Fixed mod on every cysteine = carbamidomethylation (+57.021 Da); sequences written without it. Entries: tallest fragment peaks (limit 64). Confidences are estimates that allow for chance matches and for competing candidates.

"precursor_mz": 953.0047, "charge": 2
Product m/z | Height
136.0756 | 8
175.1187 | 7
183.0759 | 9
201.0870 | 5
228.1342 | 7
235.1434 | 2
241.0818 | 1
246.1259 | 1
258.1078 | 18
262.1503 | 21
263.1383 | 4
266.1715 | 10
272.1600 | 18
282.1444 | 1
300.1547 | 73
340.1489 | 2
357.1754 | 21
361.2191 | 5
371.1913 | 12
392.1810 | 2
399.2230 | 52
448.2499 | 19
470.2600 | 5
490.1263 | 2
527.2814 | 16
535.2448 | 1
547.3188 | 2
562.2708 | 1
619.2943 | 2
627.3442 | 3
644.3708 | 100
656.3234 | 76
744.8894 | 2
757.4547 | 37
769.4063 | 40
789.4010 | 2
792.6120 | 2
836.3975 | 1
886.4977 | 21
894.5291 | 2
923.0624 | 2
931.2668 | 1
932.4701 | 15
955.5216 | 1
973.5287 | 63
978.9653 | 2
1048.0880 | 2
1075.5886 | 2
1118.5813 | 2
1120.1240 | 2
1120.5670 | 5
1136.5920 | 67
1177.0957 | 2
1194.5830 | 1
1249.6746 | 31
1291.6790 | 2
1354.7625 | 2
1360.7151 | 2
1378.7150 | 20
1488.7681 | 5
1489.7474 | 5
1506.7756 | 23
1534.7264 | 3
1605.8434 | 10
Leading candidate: [Acetyl]-SAVVQELYSELPVSVSR
Match confidence: 99%
PTMs: acetylation on the N-terminus
Precursor mass error: +3.0 ppm
Bonds covered: 15 of 16
From protein: Protein PRR14L (PRR14L, Q5THK1)
Protein's organism: Homo sapiens
Measured neutral mass: 1903.995 Da
Order taken from the database: S1-A2
Peaks accounted for: y6 = 644.37, b6 = 656.32, b3 = 300.15, y10 = 1136.59, y9 = 973.53, b4 = 399.22, b7 = 769.41, y7 = 757.45, y11 = 1249.67, y13 = 1506.78, int VQE = 357.18, y8 = 886.50, y2 = 262.15, y12 = 1378.72, y4 = 448.25, int QE = 258.11, a3 = 272.16, b5 = 527.28, b8 = 932.47, int QEL = 371.19, y14 = 1605.84, b2-H2O = 183.08, imm. Y = 136.08, y1 = 175.12, int VQ = 228.13, b2 = 201.09, y3 = 361.22, y13-H2O = 1488.77, int VQEL = 470.26, y13-NH3 = 1489.75, y6-NH3 = 627.34, y13-H2O(2+) = 744.89, y12-H2O = 1360.72, y5 = 547.32, y10-H2O = 1118.58, b3-H2O = 282.14, y9-H2O = 955.52

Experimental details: This sample is of Homo sapiens origin. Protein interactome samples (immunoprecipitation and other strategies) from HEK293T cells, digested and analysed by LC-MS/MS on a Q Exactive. Fragmentation type: HCD.